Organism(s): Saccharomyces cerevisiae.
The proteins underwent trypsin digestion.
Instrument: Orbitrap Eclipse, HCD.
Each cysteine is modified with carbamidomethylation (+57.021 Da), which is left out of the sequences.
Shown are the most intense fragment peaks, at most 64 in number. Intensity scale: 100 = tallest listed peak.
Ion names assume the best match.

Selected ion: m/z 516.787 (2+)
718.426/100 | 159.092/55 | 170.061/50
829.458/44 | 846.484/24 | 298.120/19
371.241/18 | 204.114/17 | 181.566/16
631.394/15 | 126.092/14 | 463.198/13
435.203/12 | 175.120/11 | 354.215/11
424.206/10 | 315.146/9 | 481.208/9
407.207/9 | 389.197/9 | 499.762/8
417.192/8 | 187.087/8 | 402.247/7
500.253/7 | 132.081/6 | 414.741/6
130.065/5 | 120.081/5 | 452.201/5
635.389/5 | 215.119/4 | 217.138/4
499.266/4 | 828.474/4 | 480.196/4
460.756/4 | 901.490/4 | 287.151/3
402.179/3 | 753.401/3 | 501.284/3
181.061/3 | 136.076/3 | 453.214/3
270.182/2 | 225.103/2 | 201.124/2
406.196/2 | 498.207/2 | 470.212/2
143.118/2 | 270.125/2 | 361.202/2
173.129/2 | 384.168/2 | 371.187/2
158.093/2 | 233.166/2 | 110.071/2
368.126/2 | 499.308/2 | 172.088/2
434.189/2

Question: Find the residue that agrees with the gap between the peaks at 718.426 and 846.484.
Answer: The interval measures 128.058 and matches glutamine (Q), residue mass 128.059.

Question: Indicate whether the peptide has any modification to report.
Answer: Negative.

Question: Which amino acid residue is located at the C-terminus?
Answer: That is arginine (R).

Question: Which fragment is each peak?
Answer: y6 718.43 | Imm-W 159.09 | y7-NH3 829.46 | y7 846.48 | b2-NH3 298.12 | y3 371.24 | y5 631.39 | y1 175.12 | y3-NH3 354.22 | b2 315.15 | y7-H2O 2+ 414.74 | Imm-F 120.08 | y7-H2O 828.47 | a2 287.15 | b3 402.18 | y4-NH3 501.28 | int(SL) 201.12 | int(SL-CO) 173.13 | b3-H2O 384.17 | y1-NH3 158.09

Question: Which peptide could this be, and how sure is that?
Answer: WQSLFPVR [firm, 99%]